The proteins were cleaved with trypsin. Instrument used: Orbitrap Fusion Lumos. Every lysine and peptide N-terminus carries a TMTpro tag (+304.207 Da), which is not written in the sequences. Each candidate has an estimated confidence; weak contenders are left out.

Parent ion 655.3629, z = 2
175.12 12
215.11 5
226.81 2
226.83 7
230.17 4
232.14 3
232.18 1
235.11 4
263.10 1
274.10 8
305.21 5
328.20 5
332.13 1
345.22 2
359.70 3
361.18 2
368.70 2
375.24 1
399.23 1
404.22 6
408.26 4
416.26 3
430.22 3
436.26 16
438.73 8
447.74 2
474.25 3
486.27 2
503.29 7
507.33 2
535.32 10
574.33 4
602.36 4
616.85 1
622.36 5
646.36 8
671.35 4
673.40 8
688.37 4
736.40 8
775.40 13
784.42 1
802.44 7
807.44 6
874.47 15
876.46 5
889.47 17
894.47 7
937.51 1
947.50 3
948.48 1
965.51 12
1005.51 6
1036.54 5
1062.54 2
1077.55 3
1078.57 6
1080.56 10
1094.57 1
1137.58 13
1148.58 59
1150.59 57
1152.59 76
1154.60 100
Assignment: MVSNASALGR
Conf.: 99%
Modified residues: only the fixed ones; Elemental formula: C48[13C]7H97N15[15N]2O17S; Precursor mass error: -2.5 ppm; Bond coverage: 9 of 9; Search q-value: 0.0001; Neutral mass: 1308.711 Da; Stretches of unproven order: none
Assigned peaks:
mz,ion
175.12,y1+
232.14,y2+
345.22,y3+
416.26,y4+
503.29,y5+
574.33,y6+
688.37,y7+
775.40,y8+
874.47,y9+
436.26,b1+
535.32,b2+
622.36,b3+
736.40,b4+
807.44,b5+
894.47,b6+
965.51,b7+
215.11,y2-NH3+
328.20,y3-NH3+
399.23,y4-NH3+
486.27,y5-NH3+
671.35,y7-NH3+
876.46,b6-H2O+
947.50,b7-H2O+
948.48,b7-NH3+
408.26,a1+
507.33,a2+
937.51,a7+
646.36,prec-H2O++
305.21,intact tag